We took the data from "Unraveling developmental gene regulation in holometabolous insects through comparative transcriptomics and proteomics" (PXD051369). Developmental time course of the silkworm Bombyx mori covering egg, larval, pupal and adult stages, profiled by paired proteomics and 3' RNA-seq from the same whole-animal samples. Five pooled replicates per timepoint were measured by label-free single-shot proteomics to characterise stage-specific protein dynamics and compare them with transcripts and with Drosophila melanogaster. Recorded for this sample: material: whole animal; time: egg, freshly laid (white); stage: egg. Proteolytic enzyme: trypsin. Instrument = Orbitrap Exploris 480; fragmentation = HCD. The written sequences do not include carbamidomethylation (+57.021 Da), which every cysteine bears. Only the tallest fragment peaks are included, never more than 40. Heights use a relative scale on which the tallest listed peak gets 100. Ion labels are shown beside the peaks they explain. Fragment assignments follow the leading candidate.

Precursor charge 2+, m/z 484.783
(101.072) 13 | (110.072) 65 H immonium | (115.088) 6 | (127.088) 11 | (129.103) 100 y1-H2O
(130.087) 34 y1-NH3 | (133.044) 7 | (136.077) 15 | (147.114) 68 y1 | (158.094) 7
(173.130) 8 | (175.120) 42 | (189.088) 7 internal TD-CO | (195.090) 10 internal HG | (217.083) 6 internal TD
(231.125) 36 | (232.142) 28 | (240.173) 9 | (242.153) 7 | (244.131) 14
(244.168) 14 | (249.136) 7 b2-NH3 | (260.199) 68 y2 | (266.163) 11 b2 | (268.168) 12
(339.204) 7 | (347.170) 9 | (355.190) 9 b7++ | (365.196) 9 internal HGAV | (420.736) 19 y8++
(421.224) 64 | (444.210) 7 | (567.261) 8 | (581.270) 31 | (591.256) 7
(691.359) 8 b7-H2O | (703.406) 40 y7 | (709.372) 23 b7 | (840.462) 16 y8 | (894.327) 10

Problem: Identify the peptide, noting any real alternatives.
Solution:
- KHGAVTDIK	98%